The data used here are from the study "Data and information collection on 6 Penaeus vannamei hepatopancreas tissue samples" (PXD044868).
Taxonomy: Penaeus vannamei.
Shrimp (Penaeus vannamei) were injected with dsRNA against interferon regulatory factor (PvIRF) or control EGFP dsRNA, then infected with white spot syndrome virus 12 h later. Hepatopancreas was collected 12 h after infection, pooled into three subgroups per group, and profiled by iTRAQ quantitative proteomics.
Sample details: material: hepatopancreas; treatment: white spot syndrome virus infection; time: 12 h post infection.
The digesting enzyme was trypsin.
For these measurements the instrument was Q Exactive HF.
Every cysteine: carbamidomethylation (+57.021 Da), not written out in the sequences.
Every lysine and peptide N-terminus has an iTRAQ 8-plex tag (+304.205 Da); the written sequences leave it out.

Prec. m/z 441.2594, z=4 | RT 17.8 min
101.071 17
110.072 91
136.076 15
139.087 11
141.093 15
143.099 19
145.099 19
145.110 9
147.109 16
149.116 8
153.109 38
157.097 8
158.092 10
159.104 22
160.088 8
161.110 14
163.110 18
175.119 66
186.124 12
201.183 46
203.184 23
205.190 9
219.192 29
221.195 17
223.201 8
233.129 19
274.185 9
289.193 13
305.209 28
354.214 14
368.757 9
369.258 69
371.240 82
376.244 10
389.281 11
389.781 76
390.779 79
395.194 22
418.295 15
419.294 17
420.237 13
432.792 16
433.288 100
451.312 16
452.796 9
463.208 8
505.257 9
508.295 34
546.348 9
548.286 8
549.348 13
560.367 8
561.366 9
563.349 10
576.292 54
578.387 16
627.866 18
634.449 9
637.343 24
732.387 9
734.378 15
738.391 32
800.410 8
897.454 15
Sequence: KQPYEHPVR
Chance of being right: 99%
Theoretical neutral mass: 1761.0147 Da; Precursor error: -3.5 ppm; Intensity explained: 40%; Cleavages seen: 8 of 8; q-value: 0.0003; Species: Penaeus vannamei; Measured neutral mass: 1761.008 Da; Residues whose order the peaks leave open: none
Peak identities: b2 2+ (433.288) | H immonium (110.072) | y3 (371.240) | b1 2+ (369.258) | y1 (175.119) | y4 (508.295) | y5 (637.343) | b5 2+ (627.866) | Q immonium (101.071) | Y immonium (136.076) | y7 (897.454) | y3-NH3 (354.214) | y3 2+ (186.124) | y1-NH3 (158.092) | b4 2+ (563.349) | y2 (274.185) | y6 (800.410)